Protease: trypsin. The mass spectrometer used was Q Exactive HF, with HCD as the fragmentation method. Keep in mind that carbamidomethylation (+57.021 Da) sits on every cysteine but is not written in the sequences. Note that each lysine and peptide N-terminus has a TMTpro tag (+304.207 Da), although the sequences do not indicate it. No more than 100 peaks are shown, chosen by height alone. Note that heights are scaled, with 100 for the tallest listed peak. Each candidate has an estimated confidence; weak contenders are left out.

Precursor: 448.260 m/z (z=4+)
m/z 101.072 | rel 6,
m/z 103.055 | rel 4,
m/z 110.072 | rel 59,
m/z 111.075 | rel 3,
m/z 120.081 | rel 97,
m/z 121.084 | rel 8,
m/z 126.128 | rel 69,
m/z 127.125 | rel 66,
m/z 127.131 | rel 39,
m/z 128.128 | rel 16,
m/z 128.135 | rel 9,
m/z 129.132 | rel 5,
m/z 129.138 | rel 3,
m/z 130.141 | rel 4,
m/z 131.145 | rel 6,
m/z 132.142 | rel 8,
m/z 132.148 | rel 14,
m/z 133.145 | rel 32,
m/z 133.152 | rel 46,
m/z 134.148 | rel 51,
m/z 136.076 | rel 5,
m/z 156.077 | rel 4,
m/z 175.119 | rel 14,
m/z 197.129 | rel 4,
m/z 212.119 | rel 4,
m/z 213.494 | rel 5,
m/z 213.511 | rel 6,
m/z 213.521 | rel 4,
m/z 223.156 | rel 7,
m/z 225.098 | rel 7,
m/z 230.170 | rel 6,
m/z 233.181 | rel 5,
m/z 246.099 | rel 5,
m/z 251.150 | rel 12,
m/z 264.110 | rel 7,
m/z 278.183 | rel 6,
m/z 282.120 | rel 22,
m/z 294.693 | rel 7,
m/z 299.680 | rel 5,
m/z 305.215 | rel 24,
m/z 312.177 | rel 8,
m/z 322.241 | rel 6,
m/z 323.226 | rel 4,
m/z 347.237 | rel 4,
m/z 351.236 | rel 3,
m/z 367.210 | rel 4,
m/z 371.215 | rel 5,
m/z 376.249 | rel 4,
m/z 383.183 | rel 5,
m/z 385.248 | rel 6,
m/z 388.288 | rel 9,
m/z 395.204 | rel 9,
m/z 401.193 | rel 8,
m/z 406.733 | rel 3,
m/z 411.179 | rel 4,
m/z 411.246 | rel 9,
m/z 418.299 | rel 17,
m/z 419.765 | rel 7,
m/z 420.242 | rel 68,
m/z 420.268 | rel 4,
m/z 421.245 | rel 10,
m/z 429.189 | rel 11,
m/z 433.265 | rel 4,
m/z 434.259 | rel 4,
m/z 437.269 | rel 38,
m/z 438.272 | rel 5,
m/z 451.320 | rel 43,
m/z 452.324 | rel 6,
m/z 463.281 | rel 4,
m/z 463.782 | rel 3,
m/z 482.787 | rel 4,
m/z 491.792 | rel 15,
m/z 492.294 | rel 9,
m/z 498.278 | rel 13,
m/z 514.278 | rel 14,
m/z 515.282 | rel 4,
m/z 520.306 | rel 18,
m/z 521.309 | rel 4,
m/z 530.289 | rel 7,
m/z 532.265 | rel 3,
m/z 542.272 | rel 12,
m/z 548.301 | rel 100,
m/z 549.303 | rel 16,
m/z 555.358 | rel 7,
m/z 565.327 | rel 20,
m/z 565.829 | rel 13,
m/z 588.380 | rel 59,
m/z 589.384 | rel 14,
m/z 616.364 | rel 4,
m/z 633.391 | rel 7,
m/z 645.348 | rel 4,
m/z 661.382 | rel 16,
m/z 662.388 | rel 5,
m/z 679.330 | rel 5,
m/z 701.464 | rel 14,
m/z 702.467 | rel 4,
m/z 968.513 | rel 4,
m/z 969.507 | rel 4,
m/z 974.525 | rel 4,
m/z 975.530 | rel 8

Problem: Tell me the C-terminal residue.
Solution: K (lysine).

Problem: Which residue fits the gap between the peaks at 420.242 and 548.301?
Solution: The distance between the peaks is 128.059, which fits the residue mass of glutamine (Q), 128.059.

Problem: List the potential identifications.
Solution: DQIFGSHLHK - 0.99

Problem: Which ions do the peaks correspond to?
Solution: imm Q at 101.072 | imm H at 110.072 | imm H iso1 at 111.075 | imm F at 120.081 | imm F iso1 at 121.084 | tag reporter at 126.128 | tag reporter at 127.125 | tag reporter at 127.131 | tag reporter at 128.128 | tag reporter at 128.135 | tag reporter at 129.132 | tag reporter at 129.138 | tag reporter at 130.141 | tag reporter at 131.145 | tag reporter at 132.142 | tag reporter at 132.148 | tag reporter at 133.145 | tag reporter at 133.152 | tag reporter at 134.148 | int(HL-CO) at 223.156 | int(SH) at 225.098 | int(HL) at 251.150 | int(GSH-H2O) at 264.110 | int(GSH) at 282.120 | y2++ at 294.693 | cleaved tag at 305.215 | y3++ at 351.236 | int(GSHL) at 395.204 | y4++ at 419.765 | b1 at 420.242 | y4++ iso1 at 420.268 | b1 iso1 at 421.245 | int(FGSH) at 429.189 | y1 at 451.320 | y1 iso1 at 452.324 | y5++ at 463.281 | y5++ iso1 at 463.782 | y6-H2O++ at 482.787 | y6++ at 491.792 | y6++ iso1 at 492.294 | a2 at 520.306 | a2 iso1 at 521.309 | b2-H2O at 530.289 | b2 at 548.301 | b2 iso1 at 549.303 | y7++ at 565.327 | y7++ iso1 at 565.829 | y2 at 588.380 | y2 iso1 at 589.384 | a3 at 633.391 | b3 at 661.382 | b3 iso1 at 662.388 | y3 at 701.464 | y3 iso1 at 702.467